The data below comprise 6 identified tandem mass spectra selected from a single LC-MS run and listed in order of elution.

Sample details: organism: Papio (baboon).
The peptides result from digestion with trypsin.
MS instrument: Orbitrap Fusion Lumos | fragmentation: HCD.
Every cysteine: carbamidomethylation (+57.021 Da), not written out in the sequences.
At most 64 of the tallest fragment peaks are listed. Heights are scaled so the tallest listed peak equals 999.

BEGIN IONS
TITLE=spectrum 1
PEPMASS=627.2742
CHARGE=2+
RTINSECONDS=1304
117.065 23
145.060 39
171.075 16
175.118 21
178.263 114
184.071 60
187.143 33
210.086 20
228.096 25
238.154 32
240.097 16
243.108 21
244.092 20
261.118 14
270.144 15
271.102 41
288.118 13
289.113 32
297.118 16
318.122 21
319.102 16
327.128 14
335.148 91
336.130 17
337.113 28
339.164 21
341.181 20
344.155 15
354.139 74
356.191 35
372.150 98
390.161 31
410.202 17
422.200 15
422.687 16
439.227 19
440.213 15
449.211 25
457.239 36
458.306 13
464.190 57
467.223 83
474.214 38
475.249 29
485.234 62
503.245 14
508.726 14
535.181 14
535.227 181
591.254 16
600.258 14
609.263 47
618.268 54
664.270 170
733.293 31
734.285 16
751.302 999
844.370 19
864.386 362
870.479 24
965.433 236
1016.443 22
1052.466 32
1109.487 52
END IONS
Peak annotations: y1 +R = 175.118, y2 +C = 335.148, y3 +E = 464.190, y4 +A = 535.227, y5 +E = 664.270, y6 +S = 751.302, y7 +I = 864.386, y8 +T = 965.433, y9 +S = 1052.466, y10 +G = 1109.487, b2 +GS = 145.060, b4 +GS = 289.113, b5 +T = 390.161, b6 +I = 503.245, y2-NH3 = 318.122, y6-H2O = 733.293, y8-H2O++ = 474.214, b3-H2O = 184.071, b4-H2O = 271.102, b5-H2O = 372.150, b6-H2O = 485.234, a2 = 117.065, a4 = 261.118, a6 = 475.249, parent-H2O++ = 618.268, internal SEA = 288.118
Rank 1: GSGSTISEAECR
Match confidence: 0.99
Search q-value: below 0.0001; Protein: PHD finger protein 24 (PHF24, A0A096P197)

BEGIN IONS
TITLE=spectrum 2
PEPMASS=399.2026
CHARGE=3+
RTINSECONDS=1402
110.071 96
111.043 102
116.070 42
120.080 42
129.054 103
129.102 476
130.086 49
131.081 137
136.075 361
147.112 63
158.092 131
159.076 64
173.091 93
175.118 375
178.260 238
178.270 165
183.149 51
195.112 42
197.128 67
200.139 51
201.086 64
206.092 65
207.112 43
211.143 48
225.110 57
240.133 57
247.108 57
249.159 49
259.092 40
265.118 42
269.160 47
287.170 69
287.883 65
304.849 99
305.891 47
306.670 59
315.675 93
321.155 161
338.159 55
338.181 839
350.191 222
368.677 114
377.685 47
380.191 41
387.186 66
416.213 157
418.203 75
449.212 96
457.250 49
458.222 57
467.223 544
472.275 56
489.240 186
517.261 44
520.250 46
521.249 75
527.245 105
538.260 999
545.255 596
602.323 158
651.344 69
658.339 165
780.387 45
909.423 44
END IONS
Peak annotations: y1 +R = 175.118, y2 +Y = 338.181, y3 +E = 467.223, y4 +A = 538.260, y5 +I = 651.344, y6 +E = 780.387, y7 +E = 909.423, b2 +SA = 159.076, b3 +K = 287.170, b4 +E = 416.213, b5 +E = 545.255, b6 +I = 658.339, y1-NH3 = 158.092, y2-NH3 = 321.155, y3-H2O = 449.212, y3-H2O++ = 225.110, y4-H2O = 520.250, b3-H2O = 269.160, b5-H2O = 527.245, a2 = 131.081, a5 = 517.261, internal AE-CO = 173.091, internal AK = 200.139, internal AE = 201.086, internal EE = 259.092, internal KEE = 387.186, internal AKEE = 458.222, imm(Y) = 136.075
Rank 1: SAKEEIAEYR
Match confidence: 0.99
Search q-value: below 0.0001; Protein: Neurofilament medium polypeptide (NEFM, A0A2I3LY52)

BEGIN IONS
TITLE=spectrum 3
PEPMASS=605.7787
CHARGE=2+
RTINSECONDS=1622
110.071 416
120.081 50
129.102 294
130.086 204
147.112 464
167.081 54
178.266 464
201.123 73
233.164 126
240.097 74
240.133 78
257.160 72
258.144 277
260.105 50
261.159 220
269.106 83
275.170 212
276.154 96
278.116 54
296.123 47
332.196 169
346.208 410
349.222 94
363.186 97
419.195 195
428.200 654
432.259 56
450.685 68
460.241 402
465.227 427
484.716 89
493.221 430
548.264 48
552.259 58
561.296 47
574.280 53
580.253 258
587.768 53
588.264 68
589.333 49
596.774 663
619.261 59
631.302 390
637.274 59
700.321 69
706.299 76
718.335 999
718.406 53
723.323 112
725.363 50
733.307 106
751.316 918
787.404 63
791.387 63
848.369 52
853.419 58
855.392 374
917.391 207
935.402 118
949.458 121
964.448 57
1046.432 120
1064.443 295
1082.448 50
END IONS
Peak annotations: y1 +K = 147.112, y2 +E = 276.154, y3 +S = 363.186, y4 +P = 460.241, y5 +N = 574.280, y6 +G = 631.302, y7 +S = 718.335, y8 +H = 855.392, y8++ = 428.200, b4 = 493.221, b5 +S = 580.253, b6 +G = 637.274, b7 +N = 751.316, b8 +P = 848.369, b9 +S = 935.402, b10 +E = 1064.443, y1-H2O = 129.102, y1-NH3 = 130.086, y2-H2O = 258.144, y7-H2O = 700.321, y8-H2O++ = 419.195, y9-H2O++ = 484.716, b6-H2O = 619.261, b7-H2O = 733.307, b9-H2O = 917.391, b10-H2O = 1046.432, a4 = 465.227, a5 = 552.259, a7 = 723.323, parent-H2O++ = 596.774, internal MH = 269.106, imm(H) = 110.071
Rank 1: (-17.03)-QLMHSGNPSEK
Match confidence: 0.99
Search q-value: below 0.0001; Protein: Spectrin beta chain (SPTBN1, A0A2I3M122)

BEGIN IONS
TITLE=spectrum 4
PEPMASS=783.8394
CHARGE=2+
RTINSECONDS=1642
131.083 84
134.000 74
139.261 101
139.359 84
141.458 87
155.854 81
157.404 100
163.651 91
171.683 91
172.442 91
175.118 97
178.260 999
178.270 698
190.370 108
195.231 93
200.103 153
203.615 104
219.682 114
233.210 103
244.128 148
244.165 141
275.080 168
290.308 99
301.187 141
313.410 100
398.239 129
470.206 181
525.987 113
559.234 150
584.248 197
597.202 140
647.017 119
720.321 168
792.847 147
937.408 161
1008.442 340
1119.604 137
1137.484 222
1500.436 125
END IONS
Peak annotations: y2 +PK = 244.165, y3 +G = 301.187, y8 = 937.408, y9 +A = 1008.442, y10 +E = 1137.484, b5 = 559.234
Rank 1: ADDKEACFAEEGPK
Match confidence: 0.90
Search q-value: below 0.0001; Protein: Albumin (ALB, A0A096MVE5)

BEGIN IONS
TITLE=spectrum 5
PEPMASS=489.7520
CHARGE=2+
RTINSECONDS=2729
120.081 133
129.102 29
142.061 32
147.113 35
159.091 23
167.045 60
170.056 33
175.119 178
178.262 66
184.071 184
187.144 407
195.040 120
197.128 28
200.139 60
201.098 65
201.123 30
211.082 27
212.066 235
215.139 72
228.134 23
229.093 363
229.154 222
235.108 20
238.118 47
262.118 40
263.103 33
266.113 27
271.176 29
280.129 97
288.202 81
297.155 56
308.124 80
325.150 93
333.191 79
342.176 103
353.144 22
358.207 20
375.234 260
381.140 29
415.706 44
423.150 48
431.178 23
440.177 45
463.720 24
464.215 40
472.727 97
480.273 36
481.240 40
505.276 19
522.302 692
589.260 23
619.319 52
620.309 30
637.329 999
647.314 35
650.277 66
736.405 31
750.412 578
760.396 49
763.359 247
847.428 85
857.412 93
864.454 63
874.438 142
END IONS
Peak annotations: y1 +R = 175.119, y2 +I = 288.202, y3 +S = 375.234, y4 +F = 522.302, y5 +D = 637.329, y6 +L = 750.412, y7 +N = 864.454, b2 +NN = 229.093, b3 +L = 342.176, y2-NH3 = 271.176, y3-NH3 = 358.207, y4-NH3 = 505.276, y5-H2O = 619.319, y5-NH3 = 620.309, y7-NH3 = 847.428, b2-H2O = 211.082, b2-NH3 = 212.066, b3-NH3 = 325.150, b4-NH3 = 440.177, a2 = 201.098, parent-NH3++ = 481.240, internal NL-CO = 200.139, internal SI = 201.123, internal NL = 228.134, internal FS = 235.108, internal DF = 263.103, imm(F) = 120.081
Rank 1: NNLDFSIR
Match confidence: 0.99
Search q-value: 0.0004

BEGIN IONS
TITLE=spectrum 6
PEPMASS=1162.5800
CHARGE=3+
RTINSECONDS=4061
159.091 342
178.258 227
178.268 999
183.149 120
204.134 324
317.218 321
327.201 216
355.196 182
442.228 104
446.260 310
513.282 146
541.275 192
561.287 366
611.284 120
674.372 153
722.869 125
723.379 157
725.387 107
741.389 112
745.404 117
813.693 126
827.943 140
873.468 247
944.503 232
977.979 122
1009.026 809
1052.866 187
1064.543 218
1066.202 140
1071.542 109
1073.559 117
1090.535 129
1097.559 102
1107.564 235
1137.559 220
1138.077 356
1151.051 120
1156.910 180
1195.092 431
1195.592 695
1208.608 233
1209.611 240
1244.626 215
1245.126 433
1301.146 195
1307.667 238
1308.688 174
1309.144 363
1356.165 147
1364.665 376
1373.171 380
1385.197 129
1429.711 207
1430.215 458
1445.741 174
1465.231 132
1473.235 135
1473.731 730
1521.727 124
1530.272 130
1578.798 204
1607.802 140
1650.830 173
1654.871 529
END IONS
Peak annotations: y2 +GK = 204.134, y3 +L = 317.218, y4 +E = 446.260, y5 +D = 561.287, y6 +L = 674.372, y7 +A = 745.404, y9 +GA = 873.468, y10 +A = 944.503, y11 +Y = 1107.564, y12 +T = 1208.608, y13 +V = 1307.667, y14++ +H = 722.869, y16 +PL = 1654.871, y16++ = 827.943, y19++ +PQH = 1009.026, y21++ +EQ = 1137.559, y22++ +D = 1195.092, y23++ +V = 1244.626, y24++ +E = 1309.144, y25++ +Q = 1373.171, y26++ +L = 1429.711, y27++ +S = 1473.235, y30+++ +GPL = 1071.542, b5 = 541.275, b7 +SL = 741.389, b10 +QEV = 1097.559, y11-NH3 = 1090.535, y20-NH3++ = 1064.543, y25-NH3++ = 1364.665, b7-H2O = 723.379, a5 = 513.282, parent-NH3+++ = 1156.910, internal SGPL = 355.196, imm(W) = 159.091, y22++ 13C = 1195.592, y12 13C = 1209.611, y23++ 13C = 1245.126, y26++ 13C = 1430.215
Rank 1: WSGPLSLQEVDEQPQHPLHVTYAGAALDELGK
Match confidence: 0.99
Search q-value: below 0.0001; Protein: Phosphatidylethanolamine-binding protein 1 (PEBP1, A0A2I3M4D9)